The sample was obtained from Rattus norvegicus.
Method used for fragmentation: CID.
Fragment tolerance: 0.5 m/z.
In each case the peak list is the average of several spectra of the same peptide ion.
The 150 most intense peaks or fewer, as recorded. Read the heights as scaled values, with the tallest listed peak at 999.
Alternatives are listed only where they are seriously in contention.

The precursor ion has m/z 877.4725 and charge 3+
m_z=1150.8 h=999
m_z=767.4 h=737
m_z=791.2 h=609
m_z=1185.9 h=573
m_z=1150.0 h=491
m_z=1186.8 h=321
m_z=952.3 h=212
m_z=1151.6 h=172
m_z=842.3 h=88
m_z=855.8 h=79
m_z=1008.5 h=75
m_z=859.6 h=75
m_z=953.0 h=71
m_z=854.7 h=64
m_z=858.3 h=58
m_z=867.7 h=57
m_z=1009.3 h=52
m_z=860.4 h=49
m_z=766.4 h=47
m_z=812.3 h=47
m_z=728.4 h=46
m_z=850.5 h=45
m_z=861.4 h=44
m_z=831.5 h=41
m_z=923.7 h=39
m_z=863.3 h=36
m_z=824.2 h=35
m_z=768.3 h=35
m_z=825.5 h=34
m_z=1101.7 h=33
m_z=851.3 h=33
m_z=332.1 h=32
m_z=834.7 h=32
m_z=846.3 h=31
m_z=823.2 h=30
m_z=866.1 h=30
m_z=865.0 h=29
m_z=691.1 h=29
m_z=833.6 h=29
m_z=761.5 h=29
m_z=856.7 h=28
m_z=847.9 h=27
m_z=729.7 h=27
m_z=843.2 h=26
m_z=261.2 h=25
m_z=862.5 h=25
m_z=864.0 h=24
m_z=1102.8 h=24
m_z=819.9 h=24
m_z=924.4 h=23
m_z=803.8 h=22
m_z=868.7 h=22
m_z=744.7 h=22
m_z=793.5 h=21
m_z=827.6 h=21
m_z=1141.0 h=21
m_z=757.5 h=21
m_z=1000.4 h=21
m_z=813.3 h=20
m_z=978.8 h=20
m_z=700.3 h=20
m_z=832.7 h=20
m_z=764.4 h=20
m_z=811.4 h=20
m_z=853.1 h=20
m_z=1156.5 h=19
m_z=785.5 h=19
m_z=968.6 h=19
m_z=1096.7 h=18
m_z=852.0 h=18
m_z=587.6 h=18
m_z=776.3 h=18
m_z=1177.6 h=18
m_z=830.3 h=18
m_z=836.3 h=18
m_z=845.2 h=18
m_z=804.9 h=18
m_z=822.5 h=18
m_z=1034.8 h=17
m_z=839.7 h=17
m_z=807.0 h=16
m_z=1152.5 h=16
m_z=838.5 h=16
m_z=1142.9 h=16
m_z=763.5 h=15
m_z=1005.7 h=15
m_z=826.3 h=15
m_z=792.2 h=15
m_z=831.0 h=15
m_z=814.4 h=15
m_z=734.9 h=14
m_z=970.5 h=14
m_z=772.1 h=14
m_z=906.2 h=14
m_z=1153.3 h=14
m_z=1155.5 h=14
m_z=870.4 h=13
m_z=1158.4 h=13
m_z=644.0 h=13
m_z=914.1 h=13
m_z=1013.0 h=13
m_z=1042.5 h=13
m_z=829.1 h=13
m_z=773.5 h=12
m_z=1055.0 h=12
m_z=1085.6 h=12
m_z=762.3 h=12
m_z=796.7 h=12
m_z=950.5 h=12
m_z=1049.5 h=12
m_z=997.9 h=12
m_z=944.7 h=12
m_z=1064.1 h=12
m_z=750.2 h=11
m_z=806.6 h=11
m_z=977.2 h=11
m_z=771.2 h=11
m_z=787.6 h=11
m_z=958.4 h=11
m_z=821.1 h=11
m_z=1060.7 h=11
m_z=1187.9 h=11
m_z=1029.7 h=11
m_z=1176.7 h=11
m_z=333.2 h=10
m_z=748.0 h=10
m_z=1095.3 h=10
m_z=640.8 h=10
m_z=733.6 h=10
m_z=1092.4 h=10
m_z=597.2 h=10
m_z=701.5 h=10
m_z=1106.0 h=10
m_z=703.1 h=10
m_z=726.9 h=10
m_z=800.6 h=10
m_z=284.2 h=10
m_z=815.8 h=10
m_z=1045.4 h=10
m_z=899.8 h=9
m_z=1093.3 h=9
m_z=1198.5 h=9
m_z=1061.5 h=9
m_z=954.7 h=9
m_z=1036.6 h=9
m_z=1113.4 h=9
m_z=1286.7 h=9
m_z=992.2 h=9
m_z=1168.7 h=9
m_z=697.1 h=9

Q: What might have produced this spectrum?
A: {"FLAPWIGYGLLLLNGQTWFQHR": "confident, 99%"}

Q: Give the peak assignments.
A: b2 261.2, b3 332.1, b6 728.4, y19³⁺ or b7-H2O 767.4, y20³⁺ 791.2, y14²⁺ 842.3, y15²⁺ 923.7, y16²⁺ 952.3, y17²⁺ 1008.5, y19²⁺ 1150.0, y20²⁺ 1185.9

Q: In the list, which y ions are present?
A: y14, y15, y16, y17, y19 and y20.

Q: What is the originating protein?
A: Cytochrome P450 4A12 (Cyp4a12, P24464), residues 120 to 141.